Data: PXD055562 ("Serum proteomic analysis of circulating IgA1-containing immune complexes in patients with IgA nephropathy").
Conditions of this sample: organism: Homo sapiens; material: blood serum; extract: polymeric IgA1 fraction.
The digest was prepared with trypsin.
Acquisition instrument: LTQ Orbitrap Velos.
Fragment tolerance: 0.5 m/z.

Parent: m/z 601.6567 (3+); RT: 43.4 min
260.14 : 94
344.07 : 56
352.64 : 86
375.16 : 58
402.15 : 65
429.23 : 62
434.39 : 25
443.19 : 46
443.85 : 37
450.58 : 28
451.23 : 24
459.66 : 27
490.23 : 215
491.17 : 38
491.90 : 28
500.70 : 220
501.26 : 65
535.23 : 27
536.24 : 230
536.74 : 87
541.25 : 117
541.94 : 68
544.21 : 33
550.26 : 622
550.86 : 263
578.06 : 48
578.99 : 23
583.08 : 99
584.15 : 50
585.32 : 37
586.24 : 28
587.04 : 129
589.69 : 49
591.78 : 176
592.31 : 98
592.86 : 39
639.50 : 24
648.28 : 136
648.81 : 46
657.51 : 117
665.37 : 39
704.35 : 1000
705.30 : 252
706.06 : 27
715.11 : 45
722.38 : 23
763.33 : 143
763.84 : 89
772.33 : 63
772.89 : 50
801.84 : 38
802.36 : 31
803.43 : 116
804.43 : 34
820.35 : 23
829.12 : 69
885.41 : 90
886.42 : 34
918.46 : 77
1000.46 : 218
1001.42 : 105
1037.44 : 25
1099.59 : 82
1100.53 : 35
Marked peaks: 260.14 (y2) | 375.16 (y3) | 490.23 (y4) | 704.35 (y6) | 803.43 (y7) | 918.46 (y8) | 459.66 (y8^2+) | 801.84 (y14^2+) | 451.23 (b4) | 665.37 (b6) | 722.38 (b7) | 885.41 (b8) | 443.19 (b8^2+) | 1000.46 (b9) | 500.70 (b9^2+) | 1099.59 (b10) | 550.26 (b10^2+) | 657.51 (b12^2+) | 772.33 (b14^2+) | 829.12 (b15^2+) | 591.78 (b11-H2O^2+) | 648.28 (b12-H2O^2+) | 763.33 (b14-H2O^2+) | 352.64 (y6^2+ or b7-H2O^2+) | 541.25 (y9^2+ or b10-H2O^2+) | 491.17 (y4 13C) | 705.30 (y6 13C) | 804.43 (y7 13C) | 886.42 (b8 13C) | 1001.42 (b9 13C) | 1100.53 (b10 13C)
Likeliest peptide: SLLHLTGYDVTIDDLK (0.99)
PTMs: none | Formula: C81H131N19O27 | Theoretical neutral mass: 1801.9462 Da | Precursor mass error: +1.2 ppm | Cleavages seen: 11 of 15 | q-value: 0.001 | Measured neutral mass: 1801.948 Da